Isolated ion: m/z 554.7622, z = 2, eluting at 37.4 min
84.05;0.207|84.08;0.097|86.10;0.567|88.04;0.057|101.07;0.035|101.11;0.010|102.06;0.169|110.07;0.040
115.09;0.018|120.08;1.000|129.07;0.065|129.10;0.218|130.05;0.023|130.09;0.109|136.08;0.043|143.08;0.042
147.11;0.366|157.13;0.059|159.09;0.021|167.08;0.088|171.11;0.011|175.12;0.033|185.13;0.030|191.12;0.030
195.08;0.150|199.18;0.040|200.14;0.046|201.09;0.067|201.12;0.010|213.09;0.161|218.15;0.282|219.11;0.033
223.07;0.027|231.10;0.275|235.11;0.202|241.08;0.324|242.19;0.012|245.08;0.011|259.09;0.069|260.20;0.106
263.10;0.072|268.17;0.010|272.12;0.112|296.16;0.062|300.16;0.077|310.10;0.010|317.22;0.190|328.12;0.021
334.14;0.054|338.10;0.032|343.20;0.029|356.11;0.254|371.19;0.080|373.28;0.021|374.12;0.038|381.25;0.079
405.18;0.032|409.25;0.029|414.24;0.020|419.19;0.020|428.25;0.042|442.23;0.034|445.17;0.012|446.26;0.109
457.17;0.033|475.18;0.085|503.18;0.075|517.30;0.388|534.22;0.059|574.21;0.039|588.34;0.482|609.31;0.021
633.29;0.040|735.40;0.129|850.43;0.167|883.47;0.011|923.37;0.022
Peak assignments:
147.11 → y(1)+ +K
218.15 → y(2)+ +A
317.22 → y(3)+ +V
446.26 → y(4)+ +E
517.30 → y(5)+ +A
588.34 → y(6)+ +A
735.40 → y(7)+ +F
850.43 → y(8)+ +D
259.09 → b(2)+ +EE
374.12 → b(3)+ +D
129.10 → y(1)-H2O+
130.09 → y(1)-NH3+
200.14 → y(2)-H2O+
201.12 → y(2)-NH3+
428.25 → y(4)-H2O+
241.08 → b(2)-H2O+
356.11 → b(3)-H2O+
503.18 → b(4)-H2O+
574.21 → b(5)-H2O+
102.06 → a(1)+
231.10 → a(2)+
115.09 → internal-AA-CO
143.08 → internal-AA
171.11 → internal-VA
191.12 → internal-FA-CO
201.09 → internal-AE
219.11 → internal-FA
235.11 → internal-DF-CO
245.08 → internal-ED
263.10 → internal-DF
272.12 → internal-AAE
300.16 → internal-AEV
334.14 → internal-DFA
371.19 → internal-AAEV
405.18 → internal-DFAA
419.19 → internal-FAAE
84.05 → immonium E-H2O
84.08 → immonium K-NH3
88.04 → immonium D
101.11 → immonium K
120.08 → immonium F
Suggested sequence: EEDFAAEVAK [0.99]
Precursor error: +1.3 ppm; Bond coverage: 8 of 9; Protein match: Elongation factor Ts (tsf, A1B8E8)

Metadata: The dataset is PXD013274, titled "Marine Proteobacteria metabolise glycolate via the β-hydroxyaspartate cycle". Sample: Paracoccus denitrificans PD1222. Recorded for this sample: strain: PD1222; material: cells; time: mid-exponential phase; extract: SDS lysate, tryptic peptides (SP3). Proteolysis was carried out with trypsin. Run on Q Exactive.